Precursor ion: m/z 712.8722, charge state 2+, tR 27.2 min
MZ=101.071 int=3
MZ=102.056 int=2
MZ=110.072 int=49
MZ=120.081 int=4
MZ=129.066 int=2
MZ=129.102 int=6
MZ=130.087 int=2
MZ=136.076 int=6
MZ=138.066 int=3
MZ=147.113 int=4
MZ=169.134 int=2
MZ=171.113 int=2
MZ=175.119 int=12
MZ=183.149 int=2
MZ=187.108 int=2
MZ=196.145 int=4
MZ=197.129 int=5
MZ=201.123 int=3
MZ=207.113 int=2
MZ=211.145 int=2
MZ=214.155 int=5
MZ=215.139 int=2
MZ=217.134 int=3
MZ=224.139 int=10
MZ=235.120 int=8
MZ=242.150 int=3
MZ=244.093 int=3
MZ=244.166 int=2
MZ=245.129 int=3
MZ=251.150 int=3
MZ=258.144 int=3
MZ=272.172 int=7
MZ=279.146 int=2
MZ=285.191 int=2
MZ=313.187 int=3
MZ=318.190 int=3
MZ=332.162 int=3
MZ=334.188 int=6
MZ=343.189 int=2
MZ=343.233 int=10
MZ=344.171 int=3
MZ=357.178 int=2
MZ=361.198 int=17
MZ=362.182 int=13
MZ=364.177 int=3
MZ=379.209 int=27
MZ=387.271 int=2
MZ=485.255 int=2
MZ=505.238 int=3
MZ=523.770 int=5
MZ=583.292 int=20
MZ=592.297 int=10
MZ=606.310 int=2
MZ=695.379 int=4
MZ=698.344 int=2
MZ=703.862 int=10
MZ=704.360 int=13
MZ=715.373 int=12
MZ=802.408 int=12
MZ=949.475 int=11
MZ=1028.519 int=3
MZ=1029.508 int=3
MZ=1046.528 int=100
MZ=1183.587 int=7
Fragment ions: 175.119 = y1 +R | 505.238 = y5 | 715.373 = y7 +PI | 802.408 = y8 +S | 949.475 = y9 +F | 1046.528 = y10 +P | 523.770 = y10++ | 1183.587 = y11 +H | 592.297 = y11++ | 242.150 = b2 +QL | 379.209 = b3 +H | 698.344 = y7-NH3 | 1028.519 = y10-H2O | 1029.508 = y10-NH3 | 583.292 = y11-H2O++ | 224.139 = b2-H2O | 361.198 = b3-H2O | 362.182 = b3-NH3 | 606.310 = b5-NH3 | 101.071 = a1 | 214.155 = a2 | 703.862 = parent-H2O++ | 704.360 = parent-NH3++ | 171.113 = int. IG | 183.149 = int. PI-CO | 211.145 = int. PI | 217.134 = int. PF-CO | 235.120 = int. HP | 245.129 = int. PF | 251.150 = int. LH | 258.144 = int. IGS | 332.162 = int. PFS | 102.056 = E immonium | 110.072 = H immonium | 120.081 = F immonium
ID: QLHPFSPIGSGER
ID confidence: 0.99
PTMs: none; Elemental formula: C63H97N19O19; Monoisotopic mass: 1423.7208 Da; Error: +6.3 ppm; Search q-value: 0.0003; Neutral mass: 1423.730 Da

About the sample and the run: Digest: trypsin. The peptides were measured on Q Exactive.